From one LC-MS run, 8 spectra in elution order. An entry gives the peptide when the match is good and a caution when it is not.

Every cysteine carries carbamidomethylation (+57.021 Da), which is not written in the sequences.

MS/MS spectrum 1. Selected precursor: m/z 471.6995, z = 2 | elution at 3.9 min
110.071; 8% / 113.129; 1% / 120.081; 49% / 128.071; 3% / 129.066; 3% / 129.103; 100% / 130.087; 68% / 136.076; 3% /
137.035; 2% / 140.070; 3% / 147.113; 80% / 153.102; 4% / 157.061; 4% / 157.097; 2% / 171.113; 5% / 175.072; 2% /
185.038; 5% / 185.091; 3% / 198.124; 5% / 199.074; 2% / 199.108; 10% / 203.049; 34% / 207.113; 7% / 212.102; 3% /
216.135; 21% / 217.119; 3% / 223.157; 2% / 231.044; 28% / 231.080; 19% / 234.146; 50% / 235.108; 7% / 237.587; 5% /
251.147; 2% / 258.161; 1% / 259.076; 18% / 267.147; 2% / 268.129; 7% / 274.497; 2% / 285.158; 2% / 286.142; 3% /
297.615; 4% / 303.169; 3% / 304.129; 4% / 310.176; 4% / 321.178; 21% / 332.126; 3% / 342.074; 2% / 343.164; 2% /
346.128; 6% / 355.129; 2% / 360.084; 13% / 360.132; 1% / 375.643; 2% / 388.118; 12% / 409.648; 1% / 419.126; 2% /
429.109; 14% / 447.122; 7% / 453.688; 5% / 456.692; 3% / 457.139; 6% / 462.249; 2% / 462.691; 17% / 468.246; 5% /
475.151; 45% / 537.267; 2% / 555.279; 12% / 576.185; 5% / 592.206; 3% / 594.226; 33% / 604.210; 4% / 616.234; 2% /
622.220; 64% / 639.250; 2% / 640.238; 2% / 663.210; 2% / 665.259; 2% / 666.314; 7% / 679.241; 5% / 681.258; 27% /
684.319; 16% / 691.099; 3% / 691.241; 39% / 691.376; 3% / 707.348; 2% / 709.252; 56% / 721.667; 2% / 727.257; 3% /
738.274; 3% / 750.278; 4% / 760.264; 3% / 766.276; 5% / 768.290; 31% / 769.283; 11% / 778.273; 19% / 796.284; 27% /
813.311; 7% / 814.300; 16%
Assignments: 129.10 = y1-H2O | 147.11 = y1 | 130.09 = y1-NH3 | 622.22 = b5 | 709.25 = b6 | 234.15 = y2 | 120.08 = immonium F | 475.15 = b4 | 691.24 = b6-H2O | 594.23 = a5 | 768.29 = a7 | 681.26 = a6 | 796.28 = b7 | 216.14 = y2-H2O | 321.18 = y3 | 778.27 = b7-H2O | 231.08 = a2 | 259.08 = b2 | 462.69 = prec-H2O²⁺ | 684.32 = y6 | 555.28 = y5 | 388.12 = b3 | 207.11 = int SF-CO | 666.31 = y6-H2O | 235.11 = int SF | 457.14 = b4-H2O | 468.25 = y4 | 604.21 = b5-H2O | 157.06 = int SS-H2O | 303.17 = y3-H2O | 217.12 = y2-NH3 | 537.27 = y5-H2O | 175.07 = int SS
Peptide: M(+15.99)E(-18.01)ESFSSK
Match probability: 0.90
Competing matches: none close

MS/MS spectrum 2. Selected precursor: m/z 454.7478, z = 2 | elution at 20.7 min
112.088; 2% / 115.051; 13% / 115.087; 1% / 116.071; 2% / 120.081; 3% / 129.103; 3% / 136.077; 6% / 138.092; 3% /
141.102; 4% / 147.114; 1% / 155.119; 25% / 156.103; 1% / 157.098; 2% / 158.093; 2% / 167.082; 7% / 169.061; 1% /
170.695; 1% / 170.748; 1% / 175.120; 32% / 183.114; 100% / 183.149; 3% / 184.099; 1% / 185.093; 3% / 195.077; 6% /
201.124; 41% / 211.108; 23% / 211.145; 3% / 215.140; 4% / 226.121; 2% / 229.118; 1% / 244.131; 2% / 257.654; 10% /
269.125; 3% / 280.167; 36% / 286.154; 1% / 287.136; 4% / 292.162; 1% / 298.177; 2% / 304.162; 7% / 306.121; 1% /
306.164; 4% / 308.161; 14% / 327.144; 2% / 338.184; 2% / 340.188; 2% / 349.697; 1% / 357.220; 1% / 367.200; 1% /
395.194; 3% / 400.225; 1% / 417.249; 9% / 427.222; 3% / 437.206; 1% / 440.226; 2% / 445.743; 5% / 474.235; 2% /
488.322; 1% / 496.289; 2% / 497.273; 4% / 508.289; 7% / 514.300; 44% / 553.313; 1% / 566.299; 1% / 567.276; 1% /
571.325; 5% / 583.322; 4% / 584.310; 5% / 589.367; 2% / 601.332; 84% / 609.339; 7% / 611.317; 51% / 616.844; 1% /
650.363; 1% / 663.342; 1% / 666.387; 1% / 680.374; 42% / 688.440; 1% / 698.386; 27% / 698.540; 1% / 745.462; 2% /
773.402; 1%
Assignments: 183.11 = a2 | 601.33 = y5 | 514.30 = y4 | 680.37 = y6-H2O | 280.17 = a3 | 175.12 = y1 | 698.39 = y6 | 211.11 = b2 | 308.16 = b3 | 257.65 = y4²⁺ | 417.25 = y3 | 304.16 = y2 | 167.08 = int PS-H2O | 584.31 = y5-NH3 | 445.74 = prec-H2O²⁺ | 497.27 = y4-NH3 | 287.14 = y2-NH3 | 583.32 = y5-H2O | 183.15 = int LP-CO | 185.09 = int PS | 395.19 = b4 | 211.15 = int LP | 427.22 = int SPIE | 158.09 = y1-NH3 | 157.10 = int PS-CO | 298.18 = int LPS | 340.19 = int PIE | 112.09 = immonium R-NH3 | 474.24 = b5-H2O | 496.29 = y4-H2O | 286.15 = y2-H2O | 349.70 = y6²⁺ | 367.20 = a4 | 292.16 = y5-H2O²⁺
Peptide: D(-18.01)LPSPIER
Match probability: 0.85
Competing matches: another sequence or form, probability 0.15

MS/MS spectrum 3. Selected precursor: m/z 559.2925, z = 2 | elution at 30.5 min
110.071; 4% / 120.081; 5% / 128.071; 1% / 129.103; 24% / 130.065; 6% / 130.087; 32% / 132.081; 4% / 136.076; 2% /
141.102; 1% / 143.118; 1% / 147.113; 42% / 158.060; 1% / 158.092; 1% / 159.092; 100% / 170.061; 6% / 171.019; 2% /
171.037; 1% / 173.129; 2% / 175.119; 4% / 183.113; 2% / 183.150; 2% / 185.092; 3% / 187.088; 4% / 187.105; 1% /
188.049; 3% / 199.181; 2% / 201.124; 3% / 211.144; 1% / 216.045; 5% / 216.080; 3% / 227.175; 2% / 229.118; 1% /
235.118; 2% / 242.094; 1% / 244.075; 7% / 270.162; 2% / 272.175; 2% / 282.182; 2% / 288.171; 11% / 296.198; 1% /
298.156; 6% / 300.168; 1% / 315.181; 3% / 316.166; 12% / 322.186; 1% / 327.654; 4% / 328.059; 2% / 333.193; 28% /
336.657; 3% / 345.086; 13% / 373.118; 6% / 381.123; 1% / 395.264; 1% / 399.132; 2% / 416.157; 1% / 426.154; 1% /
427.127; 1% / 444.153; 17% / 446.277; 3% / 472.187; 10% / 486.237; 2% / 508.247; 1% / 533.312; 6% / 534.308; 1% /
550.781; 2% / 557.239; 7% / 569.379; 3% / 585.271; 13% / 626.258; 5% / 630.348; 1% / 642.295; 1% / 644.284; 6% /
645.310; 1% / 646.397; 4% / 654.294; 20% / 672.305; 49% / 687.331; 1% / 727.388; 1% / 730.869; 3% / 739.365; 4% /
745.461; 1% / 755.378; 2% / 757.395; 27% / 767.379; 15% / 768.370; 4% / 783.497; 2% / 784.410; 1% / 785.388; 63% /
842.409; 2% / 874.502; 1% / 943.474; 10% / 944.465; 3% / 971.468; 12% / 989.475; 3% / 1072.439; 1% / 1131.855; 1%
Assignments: nothing assigned
Peptide: unknown

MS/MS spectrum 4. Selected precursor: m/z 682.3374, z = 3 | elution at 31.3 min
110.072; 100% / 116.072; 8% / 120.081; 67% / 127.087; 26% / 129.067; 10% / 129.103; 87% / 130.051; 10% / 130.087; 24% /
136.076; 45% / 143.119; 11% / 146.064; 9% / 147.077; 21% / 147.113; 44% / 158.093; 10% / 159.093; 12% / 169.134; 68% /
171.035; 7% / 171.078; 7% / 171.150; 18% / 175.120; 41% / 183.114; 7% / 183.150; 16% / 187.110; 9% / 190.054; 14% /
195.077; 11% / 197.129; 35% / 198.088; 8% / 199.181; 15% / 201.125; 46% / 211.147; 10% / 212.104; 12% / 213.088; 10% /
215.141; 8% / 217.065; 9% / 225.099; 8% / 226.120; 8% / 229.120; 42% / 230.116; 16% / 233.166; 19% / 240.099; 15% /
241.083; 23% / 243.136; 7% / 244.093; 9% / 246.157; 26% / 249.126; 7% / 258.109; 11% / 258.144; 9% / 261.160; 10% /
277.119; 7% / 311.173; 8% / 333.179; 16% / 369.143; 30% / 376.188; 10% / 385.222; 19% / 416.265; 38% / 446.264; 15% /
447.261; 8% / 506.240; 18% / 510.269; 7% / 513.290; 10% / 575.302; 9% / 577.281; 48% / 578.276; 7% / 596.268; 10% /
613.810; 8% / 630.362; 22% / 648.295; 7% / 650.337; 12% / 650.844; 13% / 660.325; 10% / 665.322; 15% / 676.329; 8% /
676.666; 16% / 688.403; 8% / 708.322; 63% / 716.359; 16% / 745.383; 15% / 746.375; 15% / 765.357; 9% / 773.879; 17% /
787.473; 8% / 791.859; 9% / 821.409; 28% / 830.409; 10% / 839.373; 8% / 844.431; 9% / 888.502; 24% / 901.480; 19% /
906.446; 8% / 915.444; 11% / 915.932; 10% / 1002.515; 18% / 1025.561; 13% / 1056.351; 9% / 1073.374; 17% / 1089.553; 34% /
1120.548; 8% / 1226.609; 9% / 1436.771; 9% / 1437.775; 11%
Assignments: 110.07 = immonium H | 129.10 = y1-H2O | 136.08 = immonium Y | 147.11 = y1 | 369.14 = b3-NH3 | 821.41 = y14-H2O²⁺ | 888.50 = y8 | 130.09 = y1-NH3 | 241.08 = b2-NH3 | 773.88 = y13²⁺ | 676.67 = prec-NH3³⁺ | 716.36 = y12²⁺ | 230.12 = a2 | 333.18 = y3 | 446.26 = y4 | 240.10 = b2-H2O | 1025.56 = y9 | 650.84 = y11-NH3²⁺ isotope | 650.34 = y11-NH3²⁺ | 258.11 = b2 | 596.27 = b5-H2O | 513.29 = y9²⁺ | 830.41 = y14²⁺ | 765.36 = y13-NH3²⁺ | 258.14 = y2-H2O | 791.86 = b13-NH3²⁺ | 575.30 = y5 | 676.33 = prec-H2O³⁺
Peptide: QEQIDN(+0.98)QYHSLLELGEK
Match probability: 0.85
Competing matches: QEQIDNQ(+0.98)YHSLLELGEK, probability 0.10
These differ only in where the modification sits.

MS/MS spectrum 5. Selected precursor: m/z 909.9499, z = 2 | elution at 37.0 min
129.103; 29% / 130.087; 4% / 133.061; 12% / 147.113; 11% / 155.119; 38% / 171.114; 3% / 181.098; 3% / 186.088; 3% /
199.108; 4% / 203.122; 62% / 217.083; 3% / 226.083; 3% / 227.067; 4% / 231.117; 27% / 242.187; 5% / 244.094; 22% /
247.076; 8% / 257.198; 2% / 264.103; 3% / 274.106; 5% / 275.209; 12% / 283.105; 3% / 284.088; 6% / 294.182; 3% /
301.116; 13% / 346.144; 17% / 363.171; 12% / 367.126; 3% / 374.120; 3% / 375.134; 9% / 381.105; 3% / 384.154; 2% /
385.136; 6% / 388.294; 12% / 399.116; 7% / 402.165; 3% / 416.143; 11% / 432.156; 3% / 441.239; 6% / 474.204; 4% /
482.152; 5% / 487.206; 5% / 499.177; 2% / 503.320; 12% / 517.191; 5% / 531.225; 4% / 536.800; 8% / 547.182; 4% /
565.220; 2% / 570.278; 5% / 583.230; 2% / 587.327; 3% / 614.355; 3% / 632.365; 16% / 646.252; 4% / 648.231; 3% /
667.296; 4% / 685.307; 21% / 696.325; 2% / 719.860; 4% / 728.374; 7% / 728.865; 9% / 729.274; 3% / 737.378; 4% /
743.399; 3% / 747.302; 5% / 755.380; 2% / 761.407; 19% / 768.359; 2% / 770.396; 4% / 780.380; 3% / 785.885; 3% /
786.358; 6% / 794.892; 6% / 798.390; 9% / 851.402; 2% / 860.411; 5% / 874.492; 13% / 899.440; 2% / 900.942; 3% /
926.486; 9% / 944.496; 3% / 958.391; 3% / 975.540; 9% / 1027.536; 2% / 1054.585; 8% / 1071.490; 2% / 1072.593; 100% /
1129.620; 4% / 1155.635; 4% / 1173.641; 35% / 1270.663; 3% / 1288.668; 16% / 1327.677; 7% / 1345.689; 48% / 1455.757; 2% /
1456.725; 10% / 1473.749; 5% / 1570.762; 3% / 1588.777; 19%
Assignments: 1072.59 = y9 | 203.12 = a2 | 1345.69 = y12 | 1173.64 = y10 | 129.10 = y1-H2O | 231.12 = b2 | 244.09 = int DQ | 685.31 = int PTLEED | 761.41 = y6 | 1588.78 = y14 | 346.14 = b3 | 1288.67 = y11 | 632.37 = y5 | 874.49 = y7 | 301.12 = int DQG | 388.29 = y3 | 503.32 = y4 | 275.21 = y2 | 147.11 = y1 | 416.14 = int DQGD | 1456.73 = y13-NH3 | 728.87 = y13-NH3²⁺ | 975.54 = y8 | 375.13 = int MDQ | 1054.59 = y9-H2O | 247.08 = int MD | 536.80 = y9²⁺ | 1327.68 = y12-H2O | 728.37 = y13-H2O²⁺ | 794.89 = y14²⁺ | 441.24 = int PTLE | 570.28 = int PTLEE | 1473.75 = y13 | 242.19 = int LK | 274.11 = int GDT | 860.41 = y15²⁺ | 487.21 = int LEED | 747.30 = b7 | 646.25 = b6 | 130.09 = y1-NH3 | 199.11 = int TP | 1155.64 = y10-H2O | 474.20 = b4 | 737.38 = y13²⁺ | 531.23 = b5 | 432.16 = int MDQG | 402.17 = int QGDT | 743.40 = y6-H2O | 374.12 = int EED | 1270.66 = y11-H2O | 1570.76 = y14-H2O | 785.89 = y14-H2O²⁺ | 614.36 = y5-H2O | 900.94 = prec-H2O²⁺ | 186.09 = int QG | 217.08 = int DT | 181.10 = int TP-H2O | 171.11 = int TP-CO | 587.33 = y10²⁺ | 257.20 = y2-H2O | 851.40 = y15-H2O²⁺
Peptide: VMDQGDTPTLEEDLKK
Match probability: 0.99
Competing matches: none close

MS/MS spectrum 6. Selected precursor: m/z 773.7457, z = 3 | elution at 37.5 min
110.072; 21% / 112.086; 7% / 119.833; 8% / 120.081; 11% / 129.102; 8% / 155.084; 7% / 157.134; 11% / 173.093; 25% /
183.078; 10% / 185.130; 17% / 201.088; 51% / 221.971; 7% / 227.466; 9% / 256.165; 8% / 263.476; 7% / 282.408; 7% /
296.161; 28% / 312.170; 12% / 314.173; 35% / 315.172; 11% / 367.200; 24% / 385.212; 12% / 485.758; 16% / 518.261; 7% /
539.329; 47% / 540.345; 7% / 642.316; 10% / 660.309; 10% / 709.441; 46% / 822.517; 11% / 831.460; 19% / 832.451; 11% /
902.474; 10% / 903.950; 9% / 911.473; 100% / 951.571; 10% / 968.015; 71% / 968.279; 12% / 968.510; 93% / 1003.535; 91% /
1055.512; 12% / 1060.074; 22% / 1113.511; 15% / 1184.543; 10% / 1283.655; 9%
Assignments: 911.47 = y16²⁺ | 968.51 = y17²⁺ isotope | 1003.54 = y18²⁺ | 968.02 = y17²⁺ | 201.09 = b2 | 539.33 = y5 | 709.44 = y7 | 314.17 = b3 | 296.16 = b3-H2O | 173.09 = a2 | 367.20 = b4-H2O | 1060.07 = y19²⁺ | 831.46 = y15²⁺ | 185.13 = int AL | 312.17 = y3-NH3 | 385.21 = b4 | 822.52 = y8 | 157.13 = int AL-CO | 951.57 = y9 | 183.08 = b2-H2O | 902.47 = y16-H2O²⁺ | 256.17 = int ALA | 155.08 = int GP | 112.09 = immonium R-NH3
Peptide: EALALCT(-18.01)DRDLQEIGIPLGPR
Match probability: 0.15
Competing matches: EALALCTD(-18.01)RDLQEIGIPLGPR, probability 0.10; EALALCTDRD(-18.01)LQEIGIPLGPR, probability 0.10; another sequence or form, probability 0.65
These differ only in where the modification sits.

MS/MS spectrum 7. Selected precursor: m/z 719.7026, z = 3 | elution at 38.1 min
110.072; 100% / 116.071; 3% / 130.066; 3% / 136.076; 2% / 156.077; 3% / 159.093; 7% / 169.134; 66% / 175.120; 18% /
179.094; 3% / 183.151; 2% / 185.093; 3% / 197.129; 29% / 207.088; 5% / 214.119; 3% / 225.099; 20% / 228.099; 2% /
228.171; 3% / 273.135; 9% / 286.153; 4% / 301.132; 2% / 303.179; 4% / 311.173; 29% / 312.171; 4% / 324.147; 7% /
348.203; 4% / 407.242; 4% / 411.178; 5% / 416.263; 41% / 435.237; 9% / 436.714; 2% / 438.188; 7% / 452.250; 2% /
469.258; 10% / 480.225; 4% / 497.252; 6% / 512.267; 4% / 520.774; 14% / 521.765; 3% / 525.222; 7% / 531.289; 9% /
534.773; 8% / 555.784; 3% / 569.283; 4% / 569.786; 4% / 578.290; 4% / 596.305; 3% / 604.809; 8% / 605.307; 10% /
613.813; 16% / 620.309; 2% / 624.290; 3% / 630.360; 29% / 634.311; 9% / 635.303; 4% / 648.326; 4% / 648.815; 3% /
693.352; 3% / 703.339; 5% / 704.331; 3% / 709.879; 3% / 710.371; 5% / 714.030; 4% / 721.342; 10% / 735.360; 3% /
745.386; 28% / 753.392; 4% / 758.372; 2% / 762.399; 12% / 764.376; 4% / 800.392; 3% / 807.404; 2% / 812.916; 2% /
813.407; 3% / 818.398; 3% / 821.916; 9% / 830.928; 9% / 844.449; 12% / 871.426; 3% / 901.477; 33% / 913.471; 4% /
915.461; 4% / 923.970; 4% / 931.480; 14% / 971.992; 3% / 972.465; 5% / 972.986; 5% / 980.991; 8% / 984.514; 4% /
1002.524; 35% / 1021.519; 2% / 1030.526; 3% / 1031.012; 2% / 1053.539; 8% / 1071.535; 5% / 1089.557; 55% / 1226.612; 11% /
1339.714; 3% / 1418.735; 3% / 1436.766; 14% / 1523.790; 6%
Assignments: 110.07 = immonium H | 169.13 = a2 | 1089.56 = y10 | 416.26 = y3 | 1002.52 = y9 | 901.48 = y8 | 630.36 = y5 | 311.17 = b3 | 197.13 = b2 | 745.39 = y6 | 225.10 = int HS | 175.12 = y1 | 613.81 = y11²⁺ | 931.48 = b8 | 1436.77 = y13 | 762.40 = y14²⁺ | 844.45 = y7 | 1226.61 = y11 | 721.34 = b6 | 605.31 = y11-NH3²⁺ | 469.26 = a4 | 531.29 = y4 | 634.31 = b5 | 830.93 = y15²⁺ | 821.92 = y15-H2O²⁺ | 273.14 = int NW-CO | 435.24 = int HSPL | 534.77 = b9²⁺ | 604.81 = y11-H2O²⁺ | 980.99 = y17²⁺ | 324.15 = int WH | 525.22 = int NWHS | 159.09 = immonium W | 438.19 = int NWH | 1523.79 = y14 | 497.25 = b4 | 207.09 = int HS-H2O | 411.18 = int WHS | 972.47 = y17-NH3²⁺ | 1071.54 = y10-H2O | 710.37 = y13-NH3²⁺ | 703.34 = b6-H2O | 923.97 = y16²⁺ | 915.46 = y16-NH3²⁺ | 578.29 = b10²⁺ | 303.18 = y2 | 648.33 = b12-H2O²⁺ | 714.03 = prec-NH3³⁺ | 480.23 = b4-NH3 | 569.79 = b10-H2O²⁺ isotope | 984.51 = y9-H2O | 764.38 = b14²⁺ | 569.28 = b10-H2O²⁺ | 753.39 = y14-H2O²⁺ | 913.47 = b8-H2O | 348.20 = int PLH | 286.15 = y2-NH3 | 871.43 = b16²⁺ | 709.88 = y13-H2O²⁺ | 1030.53 = y18²⁺ | 1418.74 = y13-H2O | 214.12 = int VN | 818.40 = b7 | 185.09 = int SP | 648.82 = b12-NH3²⁺ | 1339.71 = y12 | 693.35 = a6 | 971.99 = y17-H2O²⁺ | 800.39 = b7-H2O | 301.13 = int NW | 1021.52 = y18-H2O²⁺ | 620.31 = b11-NH3²⁺
Peptide: PVNWHSPLHSTGVDVDLQR
Match probability: 0.99
Competing matches: none close

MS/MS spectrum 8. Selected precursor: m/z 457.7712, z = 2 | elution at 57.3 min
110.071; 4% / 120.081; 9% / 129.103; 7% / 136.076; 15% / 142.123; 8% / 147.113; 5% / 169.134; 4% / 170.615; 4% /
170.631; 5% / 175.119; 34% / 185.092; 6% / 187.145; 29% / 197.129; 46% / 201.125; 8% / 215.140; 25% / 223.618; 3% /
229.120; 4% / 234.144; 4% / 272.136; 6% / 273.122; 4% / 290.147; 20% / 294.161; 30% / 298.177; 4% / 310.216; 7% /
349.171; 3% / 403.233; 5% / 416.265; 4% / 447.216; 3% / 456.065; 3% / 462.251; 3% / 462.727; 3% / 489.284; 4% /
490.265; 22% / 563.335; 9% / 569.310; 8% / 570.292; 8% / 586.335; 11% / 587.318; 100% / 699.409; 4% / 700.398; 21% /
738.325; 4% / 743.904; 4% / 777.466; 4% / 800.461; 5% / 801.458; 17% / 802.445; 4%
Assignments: 587.32 = y5 | 197.13 = b2-H2O | 175.12 = y1 | 294.16 = y5²⁺ | 187.15 = a2 | 215.14 = b2 | 490.27 = y4 | 700.40 = y6 | 290.15 = y2 | 801.46 = y7 | 569.31 = y5-H2O | 570.29 = y5-NH3 | 201.13 = int SI | 310.22 = b3-H2O | 185.09 = int PS | 272.14 = y2-H2O | 403.23 = y3 | 229.12 = int IN(+0.98) | 298.18 = int LPS | 273.12 = y2-NH3
Peptide: ITLPSIN(+0.98)R
Match probability: 0.99
Competing matches: none close

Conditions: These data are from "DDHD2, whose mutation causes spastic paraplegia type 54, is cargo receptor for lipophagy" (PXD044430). In terms of species, the sample is from Homo sapiens. Sample conditions: strain: 293T; material: cell lysate; genotype: FLAG-DDHD2 overexpression; treatment: oleic acid; extract: anti-FLAG immunoprecipitation. Proteins were subjected to digestion with trypsin. Acquired on Orbitrap Fusion Lumos with HCD.